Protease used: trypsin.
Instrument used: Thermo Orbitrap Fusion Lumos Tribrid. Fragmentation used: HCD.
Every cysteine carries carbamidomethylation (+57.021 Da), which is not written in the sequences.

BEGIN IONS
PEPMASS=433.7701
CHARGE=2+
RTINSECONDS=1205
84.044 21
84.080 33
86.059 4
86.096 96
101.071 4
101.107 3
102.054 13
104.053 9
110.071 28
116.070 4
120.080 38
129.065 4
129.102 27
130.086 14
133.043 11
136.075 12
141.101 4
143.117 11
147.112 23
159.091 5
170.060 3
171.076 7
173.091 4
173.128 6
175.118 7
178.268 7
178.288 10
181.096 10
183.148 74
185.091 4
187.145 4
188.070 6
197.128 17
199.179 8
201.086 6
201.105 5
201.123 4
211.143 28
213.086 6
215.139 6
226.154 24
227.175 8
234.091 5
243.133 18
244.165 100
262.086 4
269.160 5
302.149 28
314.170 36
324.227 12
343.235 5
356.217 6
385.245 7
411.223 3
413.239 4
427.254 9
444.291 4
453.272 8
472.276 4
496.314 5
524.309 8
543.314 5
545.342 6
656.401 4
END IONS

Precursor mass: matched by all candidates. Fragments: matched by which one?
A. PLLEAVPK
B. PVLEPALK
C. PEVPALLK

Answer: A
Matched b and y ions by option: 10 for A, 3 for B and 2 for C.

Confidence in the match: very high, 99%
What each peak is:
147.11,y1+
244.17,y2+
343.24,y3+
543.31,y5+
656.40,y6+
385.25,y7++
211.14,b2+
324.23,b3+
453.27,b4+
524.31,b5+
129.10,y1-H2O+
130.09,y1-NH3+
226.15,y2-H2O+
183.15,a2+
496.31,a5+
173.09,EA-CO internal
197.13,VP internal
199.18,LL-CO internal
201.09,EA internal
215.14,LE-CO internal
227.18,LL internal
243.13,LE internal
314.17,LEA internal
356.22,LLE internal
413.24,LEAV internal
427.25,LLEA internal
84.04,imm E-H2O
84.08,imm K-NH3
86.10,imm L/I
101.11,imm K
102.05,imm E